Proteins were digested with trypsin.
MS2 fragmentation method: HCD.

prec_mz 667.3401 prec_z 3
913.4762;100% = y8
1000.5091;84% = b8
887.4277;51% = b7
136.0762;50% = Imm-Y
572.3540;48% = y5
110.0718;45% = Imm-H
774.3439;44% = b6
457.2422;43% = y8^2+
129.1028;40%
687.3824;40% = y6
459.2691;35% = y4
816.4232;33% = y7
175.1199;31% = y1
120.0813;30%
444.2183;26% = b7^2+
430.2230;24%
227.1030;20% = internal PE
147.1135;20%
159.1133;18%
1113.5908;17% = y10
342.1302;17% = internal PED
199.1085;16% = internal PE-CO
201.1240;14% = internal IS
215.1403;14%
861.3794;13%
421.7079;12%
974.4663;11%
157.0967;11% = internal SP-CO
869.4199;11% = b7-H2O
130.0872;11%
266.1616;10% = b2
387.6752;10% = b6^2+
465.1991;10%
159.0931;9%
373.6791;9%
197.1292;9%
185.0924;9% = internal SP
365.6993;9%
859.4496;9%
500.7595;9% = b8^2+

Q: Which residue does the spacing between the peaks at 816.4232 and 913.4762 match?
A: Spacing 97.0530 -> proline (P), residue mass 97.0528.

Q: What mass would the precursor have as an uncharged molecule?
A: The m/z less the proton mass (1.00728), all multiplied by 3, is 1998.998 Da.

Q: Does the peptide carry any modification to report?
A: No modification to report.

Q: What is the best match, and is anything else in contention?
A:
1. HKDTYEIISPEDIGLNR (0.99)

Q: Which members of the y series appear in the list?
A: y1, y4, y5, y6, y7, y8 and y10.

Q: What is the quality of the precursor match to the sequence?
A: Error in ppm: -1.3 (calculated m/z 667.3410).

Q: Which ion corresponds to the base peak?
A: Peak at m/z 913.4762, assigned y8: the last 8 residues (PEDIGLNR), charge 1+.